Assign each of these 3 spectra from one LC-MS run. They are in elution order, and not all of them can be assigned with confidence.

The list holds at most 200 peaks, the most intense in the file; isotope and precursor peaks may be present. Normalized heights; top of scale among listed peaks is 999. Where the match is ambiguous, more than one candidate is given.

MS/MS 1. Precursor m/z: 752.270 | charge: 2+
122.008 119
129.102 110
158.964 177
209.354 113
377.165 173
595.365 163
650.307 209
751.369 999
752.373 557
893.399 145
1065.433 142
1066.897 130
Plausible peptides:
* SSC[Methylthio]DGDENSTTGER, possible
Precursor neutral mass: 1502.525 Da
Peak labels:
650.307  y6
893.399  y8
1065.433  y10

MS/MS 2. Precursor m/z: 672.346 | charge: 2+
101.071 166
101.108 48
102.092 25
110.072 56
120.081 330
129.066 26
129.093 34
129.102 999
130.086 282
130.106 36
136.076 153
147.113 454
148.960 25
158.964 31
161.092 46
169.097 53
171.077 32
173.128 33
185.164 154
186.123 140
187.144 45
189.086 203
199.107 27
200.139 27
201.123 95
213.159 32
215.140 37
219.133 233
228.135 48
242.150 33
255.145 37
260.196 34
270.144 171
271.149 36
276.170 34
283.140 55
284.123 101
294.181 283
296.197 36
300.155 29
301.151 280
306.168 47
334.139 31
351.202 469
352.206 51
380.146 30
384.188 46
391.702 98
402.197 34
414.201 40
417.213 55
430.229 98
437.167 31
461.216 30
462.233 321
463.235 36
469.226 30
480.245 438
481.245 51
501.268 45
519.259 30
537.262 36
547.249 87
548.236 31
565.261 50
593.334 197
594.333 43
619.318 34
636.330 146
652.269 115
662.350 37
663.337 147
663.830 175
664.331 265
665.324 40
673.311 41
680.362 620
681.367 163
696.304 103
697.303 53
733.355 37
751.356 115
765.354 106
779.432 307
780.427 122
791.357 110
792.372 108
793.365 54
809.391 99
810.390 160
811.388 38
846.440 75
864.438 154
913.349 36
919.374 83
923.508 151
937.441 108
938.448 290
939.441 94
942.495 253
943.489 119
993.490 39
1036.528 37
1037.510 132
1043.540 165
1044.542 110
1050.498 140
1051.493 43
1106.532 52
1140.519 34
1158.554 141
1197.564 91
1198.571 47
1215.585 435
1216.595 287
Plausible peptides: unassigned
Precursor neutral mass: 1342.677 Da

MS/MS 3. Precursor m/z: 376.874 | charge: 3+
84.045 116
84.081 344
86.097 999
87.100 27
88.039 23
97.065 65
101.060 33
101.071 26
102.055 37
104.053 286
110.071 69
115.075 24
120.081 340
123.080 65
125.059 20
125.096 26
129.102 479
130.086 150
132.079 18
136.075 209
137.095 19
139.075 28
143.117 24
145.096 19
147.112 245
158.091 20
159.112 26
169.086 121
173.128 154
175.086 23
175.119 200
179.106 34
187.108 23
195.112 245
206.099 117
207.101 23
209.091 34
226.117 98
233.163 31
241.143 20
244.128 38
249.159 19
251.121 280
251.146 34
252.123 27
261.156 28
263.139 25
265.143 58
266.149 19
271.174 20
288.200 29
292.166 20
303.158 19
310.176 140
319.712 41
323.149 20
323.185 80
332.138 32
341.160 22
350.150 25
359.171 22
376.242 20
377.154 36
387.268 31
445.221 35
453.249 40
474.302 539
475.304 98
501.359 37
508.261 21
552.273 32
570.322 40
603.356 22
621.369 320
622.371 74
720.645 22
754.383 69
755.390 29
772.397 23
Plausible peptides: unidentified
Precursor neutral mass: 1127.600 Da

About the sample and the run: In terms of species, the sample is from Saccharomyces cerevisiae. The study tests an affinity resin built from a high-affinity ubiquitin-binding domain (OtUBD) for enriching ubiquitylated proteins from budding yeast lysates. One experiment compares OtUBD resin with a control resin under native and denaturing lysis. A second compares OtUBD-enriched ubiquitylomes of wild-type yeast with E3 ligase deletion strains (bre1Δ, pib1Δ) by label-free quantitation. Yeast grown in YPD to mid-log phase and lysed by cryogrinding with NEM. Lysate was native or urea-denatured, then pulled down with OtUBD or control resin and eluted with glycine pH 2.5. Proteins were MMTS-alkylated, trypsin-digested and analysed by LC-MS/MS on a Q Exactive. The sample: material: whole cell lysate, affinity pulldown eluate; medium: YPD; time: mid-exponential phase. The digestion used trypsin. The mass spectrometer used for acquisition was Q Exactive.